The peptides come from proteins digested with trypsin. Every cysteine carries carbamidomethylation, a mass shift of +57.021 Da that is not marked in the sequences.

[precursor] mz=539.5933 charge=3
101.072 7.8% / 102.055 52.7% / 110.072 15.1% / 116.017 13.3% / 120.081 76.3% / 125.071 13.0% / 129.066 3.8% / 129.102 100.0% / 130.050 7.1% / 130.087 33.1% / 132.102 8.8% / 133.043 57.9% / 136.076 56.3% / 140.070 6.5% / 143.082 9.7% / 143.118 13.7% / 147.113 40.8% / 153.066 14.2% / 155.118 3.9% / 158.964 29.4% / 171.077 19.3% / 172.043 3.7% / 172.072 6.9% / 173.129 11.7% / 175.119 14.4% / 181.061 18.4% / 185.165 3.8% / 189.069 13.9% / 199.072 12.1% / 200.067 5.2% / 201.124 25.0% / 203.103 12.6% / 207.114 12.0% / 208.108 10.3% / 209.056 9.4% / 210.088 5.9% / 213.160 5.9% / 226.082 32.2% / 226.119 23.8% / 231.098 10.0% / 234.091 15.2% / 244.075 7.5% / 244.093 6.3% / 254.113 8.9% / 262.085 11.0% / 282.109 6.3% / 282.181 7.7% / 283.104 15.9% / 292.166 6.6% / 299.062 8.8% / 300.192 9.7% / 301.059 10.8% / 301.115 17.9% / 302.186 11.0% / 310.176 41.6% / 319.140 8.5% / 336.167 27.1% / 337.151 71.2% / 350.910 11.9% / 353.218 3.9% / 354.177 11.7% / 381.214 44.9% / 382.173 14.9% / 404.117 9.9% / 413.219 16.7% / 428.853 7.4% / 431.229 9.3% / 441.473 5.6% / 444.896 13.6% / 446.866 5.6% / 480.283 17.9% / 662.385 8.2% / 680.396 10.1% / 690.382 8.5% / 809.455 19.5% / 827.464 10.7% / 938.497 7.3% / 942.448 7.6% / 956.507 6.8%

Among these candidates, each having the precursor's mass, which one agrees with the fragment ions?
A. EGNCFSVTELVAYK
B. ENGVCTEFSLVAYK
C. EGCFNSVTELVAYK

Answer: B
Series b and y, matched ions: 5 for A, 9 for B and 4 for C.

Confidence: 0.99
Ions assigned: 102.055 a1 | 120.081 imm(F) | 129.102 y1-H2O | 130.087 y1-NH3 | 133.043 imm(C(cam)) | 136.076 imm(Y) | 147.113 y1 | 226.082 b2-H2O | 244.093 b2 | 282.181 int. SLV-H2O | 283.104 b3-H2O | 292.166 y2-H2O | 300.192 int. SLV | 301.115 b3 | 310.176 y2 | 381.214 y3 | 382.173 b4-H2O | 480.283 y4 | 662.385 y6-H2O | 680.396 y6 | 809.455 y7-H2O | 827.464 y7 | 938.497 y8-H2O | 956.507 y8